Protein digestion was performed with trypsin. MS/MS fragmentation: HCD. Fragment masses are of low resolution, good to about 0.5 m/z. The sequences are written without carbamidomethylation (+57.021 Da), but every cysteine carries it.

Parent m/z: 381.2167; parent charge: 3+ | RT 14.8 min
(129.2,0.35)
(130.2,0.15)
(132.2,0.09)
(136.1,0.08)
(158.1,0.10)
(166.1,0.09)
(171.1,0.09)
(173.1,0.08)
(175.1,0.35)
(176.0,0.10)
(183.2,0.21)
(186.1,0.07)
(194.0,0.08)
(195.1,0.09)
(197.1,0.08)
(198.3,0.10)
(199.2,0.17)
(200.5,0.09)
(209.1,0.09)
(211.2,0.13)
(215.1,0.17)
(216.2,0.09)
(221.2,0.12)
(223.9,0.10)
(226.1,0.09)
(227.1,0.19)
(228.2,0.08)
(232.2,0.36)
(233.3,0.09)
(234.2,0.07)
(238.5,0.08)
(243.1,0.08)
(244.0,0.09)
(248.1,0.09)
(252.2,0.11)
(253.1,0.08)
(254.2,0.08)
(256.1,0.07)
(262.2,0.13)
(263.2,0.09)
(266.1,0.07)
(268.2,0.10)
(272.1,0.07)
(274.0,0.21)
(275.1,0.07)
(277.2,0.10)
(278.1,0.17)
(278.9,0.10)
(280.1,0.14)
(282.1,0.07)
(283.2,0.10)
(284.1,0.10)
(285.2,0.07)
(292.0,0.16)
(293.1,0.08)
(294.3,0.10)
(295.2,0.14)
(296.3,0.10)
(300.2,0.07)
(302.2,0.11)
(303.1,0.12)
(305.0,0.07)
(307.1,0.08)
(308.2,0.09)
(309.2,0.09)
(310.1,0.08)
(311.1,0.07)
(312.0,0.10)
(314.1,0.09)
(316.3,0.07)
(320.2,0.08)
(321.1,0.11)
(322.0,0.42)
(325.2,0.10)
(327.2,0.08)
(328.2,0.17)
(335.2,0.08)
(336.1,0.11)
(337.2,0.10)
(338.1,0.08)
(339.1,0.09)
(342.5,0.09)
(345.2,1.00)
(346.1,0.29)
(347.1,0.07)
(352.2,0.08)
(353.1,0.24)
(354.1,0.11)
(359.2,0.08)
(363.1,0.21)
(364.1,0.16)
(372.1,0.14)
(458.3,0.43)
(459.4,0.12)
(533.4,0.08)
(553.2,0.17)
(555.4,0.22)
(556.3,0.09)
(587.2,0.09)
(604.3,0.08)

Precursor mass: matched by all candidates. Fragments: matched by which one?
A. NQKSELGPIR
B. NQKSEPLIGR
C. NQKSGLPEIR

Which one? B, NQKSEPLIGR. Matched b and y ion counts: 10 for A, 12 for B and 8 for C.

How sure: secure
Labelled peaks: 173.1 (y(3) 2+) | 175.1 (y(1)) | 186.1 (b(3) 2+) | 215.1 (a(2) or y(2)-NH3) | 232.2 (y(2)) | 243.1 (b(2)) | 294.3 (b(5) 2+) | 327.2 (y(3)-H2O) | 345.2 (y(3)) | 458.3 (y(4)) | 459.4 (y(4) iso1) | 555.4 (y(5)) | 556.3 (y(5) iso1) | 587.2 (b(5))